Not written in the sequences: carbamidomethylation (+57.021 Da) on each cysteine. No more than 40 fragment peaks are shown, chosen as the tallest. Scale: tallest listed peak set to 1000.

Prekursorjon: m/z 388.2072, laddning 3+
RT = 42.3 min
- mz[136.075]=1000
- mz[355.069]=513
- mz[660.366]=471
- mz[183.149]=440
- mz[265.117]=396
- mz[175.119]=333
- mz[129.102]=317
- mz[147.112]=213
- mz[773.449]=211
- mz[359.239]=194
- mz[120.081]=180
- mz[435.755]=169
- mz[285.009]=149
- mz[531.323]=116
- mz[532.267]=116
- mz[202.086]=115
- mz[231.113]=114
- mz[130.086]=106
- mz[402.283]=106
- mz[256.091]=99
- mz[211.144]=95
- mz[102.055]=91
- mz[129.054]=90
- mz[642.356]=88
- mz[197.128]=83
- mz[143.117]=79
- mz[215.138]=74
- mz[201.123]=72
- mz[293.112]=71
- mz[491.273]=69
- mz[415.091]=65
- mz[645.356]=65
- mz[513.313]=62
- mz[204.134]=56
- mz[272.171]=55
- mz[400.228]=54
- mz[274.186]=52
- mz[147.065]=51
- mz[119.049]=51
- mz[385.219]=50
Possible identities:
- YEPIEEVRK, probability 99%
Formula: C52H83N13O17
Precursor mass error: -2.8 ppm
Share of listed intensity explained: 60%
Organism: Homo sapiens
Observed mass: 1161.600 Da
Peaks accounted for: 147.112 -> y1, 402.283 -> y3, 531.323 -> y4, 660.366 -> y5, 773.449 -> y6, 435.755 -> y7^2, 293.112 -> b2, 129.102 -> y1-H2O, 130.086 -> y1-NH3, 513.313 -> y4-H2O, 642.356 -> y5-H2O, 491.273 -> y8-H2O^2, 265.117 -> a2, 183.149 -> internal PI-CO, 211.144 -> internal PI, 385.219 -> internal EVR, 102.055 -> immonium E, 136.075 -> immonium Y

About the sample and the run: The sample under study is from Homo sapiens. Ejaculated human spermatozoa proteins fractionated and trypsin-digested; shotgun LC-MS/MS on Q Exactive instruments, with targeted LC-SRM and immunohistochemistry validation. Sample conditions: material: ejaculated spermatozoa. The digesting enzyme was trypsin. Ion dissociation was performed by HCD.